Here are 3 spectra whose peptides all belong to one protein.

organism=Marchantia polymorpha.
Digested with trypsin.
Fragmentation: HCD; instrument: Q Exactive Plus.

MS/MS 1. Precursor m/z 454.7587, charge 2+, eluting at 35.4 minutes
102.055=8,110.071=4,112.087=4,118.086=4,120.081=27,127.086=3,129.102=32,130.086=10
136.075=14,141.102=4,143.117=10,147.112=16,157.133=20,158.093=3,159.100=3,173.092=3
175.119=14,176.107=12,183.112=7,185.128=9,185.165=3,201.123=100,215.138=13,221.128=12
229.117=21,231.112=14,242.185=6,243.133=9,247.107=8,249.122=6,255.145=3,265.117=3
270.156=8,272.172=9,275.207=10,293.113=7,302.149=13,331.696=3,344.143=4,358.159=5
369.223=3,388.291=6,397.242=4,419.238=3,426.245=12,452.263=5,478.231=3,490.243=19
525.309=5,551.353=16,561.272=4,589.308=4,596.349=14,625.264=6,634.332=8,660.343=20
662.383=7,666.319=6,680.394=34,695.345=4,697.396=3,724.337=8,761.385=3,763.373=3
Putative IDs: {"DLEYLKK": "99%"}
Peak annotations: 102.055 is imm(E) | 129.102 is y1-H2O | 130.086 is y1-NH3 | 136.075 is imm(Y) | 147.112 is y1 | 201.123 is a2 | 229.117 is b2 | 275.207 is y2 | 331.696 is y5-H2O++ | 358.159 is b3 | 388.291 is y3 | 397.242 is y6++ | 551.353 is y4 | 662.383 is y5-H2O | 680.394 is y5

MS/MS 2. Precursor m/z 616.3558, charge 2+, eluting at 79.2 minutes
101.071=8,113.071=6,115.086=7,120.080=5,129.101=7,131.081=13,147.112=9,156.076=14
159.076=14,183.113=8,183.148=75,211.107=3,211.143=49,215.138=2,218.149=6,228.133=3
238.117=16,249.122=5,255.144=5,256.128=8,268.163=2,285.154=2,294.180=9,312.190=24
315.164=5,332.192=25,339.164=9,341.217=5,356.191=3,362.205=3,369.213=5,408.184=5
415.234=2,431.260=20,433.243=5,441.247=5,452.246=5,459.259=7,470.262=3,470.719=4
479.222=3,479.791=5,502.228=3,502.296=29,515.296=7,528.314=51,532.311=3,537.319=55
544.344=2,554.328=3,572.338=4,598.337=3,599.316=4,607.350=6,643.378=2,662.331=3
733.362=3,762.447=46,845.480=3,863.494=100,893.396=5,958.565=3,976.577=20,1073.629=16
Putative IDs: {"GTPLTFIAVNAK": "99%"}
Peak annotations: 120.080 is imm(F) | 129.101 is y1-H2O | 131.081 is a2 | 147.112 is y1 | 159.076 is b2 | 183.148 is int(PL-CO) | 211.143 is int(PL) | 215.138 is int(LT) | 218.149 is y2 | 228.133 is a3 | 238.117 is b3-H2O | 249.122 is int(TF) | 256.128 is b3 | 285.154 is int(AVN) | 294.180 is int(TPL-H2O) | 312.190 is int(TPL) | 315.164 is y3-NH3 | 332.192 is y3 | 341.217 is a4 | 356.191 is int(AVNA) | 362.205 is int(LTF) | 369.213 is b4 | 431.260 is y4 | 433.243 is int(TFIA) | 452.246 is b5-H2O | 459.259 is int(PLTF) | 470.262 is b5 | 479.791 is y9-H2O++ | 502.296 is y5 | 528.314 is y10-H2O++ | 537.319 is y10++ | 572.338 is int(PLTFI) | 599.316 is b6-H2O | 607.350 is p-H2O++ | 643.378 is int(PLTFIA) | 762.447 is y7 | 845.480 is y8-H2O | 863.494 is y8 | 958.565 is y9-H2O | 976.577 is y9 | 1073.629 is y10

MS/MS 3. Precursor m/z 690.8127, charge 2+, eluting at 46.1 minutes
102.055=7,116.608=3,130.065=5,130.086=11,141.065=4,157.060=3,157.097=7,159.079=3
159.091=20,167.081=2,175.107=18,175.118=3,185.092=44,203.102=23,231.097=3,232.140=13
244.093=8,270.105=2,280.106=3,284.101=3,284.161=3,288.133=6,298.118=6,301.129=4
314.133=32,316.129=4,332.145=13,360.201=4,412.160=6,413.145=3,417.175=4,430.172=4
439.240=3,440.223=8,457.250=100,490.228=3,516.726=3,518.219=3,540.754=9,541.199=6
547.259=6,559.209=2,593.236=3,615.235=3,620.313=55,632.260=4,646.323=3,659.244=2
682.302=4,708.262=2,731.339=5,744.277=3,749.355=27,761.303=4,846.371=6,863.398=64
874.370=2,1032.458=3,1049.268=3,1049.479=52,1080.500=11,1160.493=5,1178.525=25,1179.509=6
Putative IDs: {"TTEWNEYPQGR": "99%"}
Peak annotations: 102.055 is imm(E) | 159.091 is imm(W) | 175.107 is a2 | 175.118 is y1 | 185.092 is b2-H2O | 203.102 is b2 | 231.097 is int(TE) | 232.140 is y2 | 244.093 is int(NE) | 288.133 is int(EW-CO) | 298.118 is int(EW-H2O) | 301.129 is int(WN) | 314.133 is b3-H2O | 316.129 is int(EW) | 332.145 is b3 | 360.201 is y3 | 412.160 is int(EWN-H2O) | 417.175 is int(TEW) | 430.172 is int(EWN) | 439.240 is y4-H2O | 440.223 is y4-NH3 | 457.250 is y4 | 490.228 is a4 | 516.726 is y8-NH3++ | 518.219 is b4 | 559.209 is int(EWNE) | 593.236 is int(WNEY) | 615.235 is b5-NH3 | 620.313 is y5 | 632.260 is b5 | 682.302 is p-NH3++ | 731.339 is y6-H2O | 744.277 is b6-NH3 | 749.355 is y6 | 761.303 is b6 | 846.371 is y7-NH3 | 863.398 is y7 | 1032.458 is y8-NH3 | 1049.479 is y8 | 1178.525 is y9

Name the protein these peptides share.
methylenetetrahydrofolate reductase (NADH) (AXG93_544s1010, A0A176VGK9).

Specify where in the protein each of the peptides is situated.
DLEYLKK (175-181), TTEWNEYPQGR (343-353), GTPLTFIAVNAK (488-499).

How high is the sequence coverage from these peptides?
Together they cover 30 out of 592 residues (5%).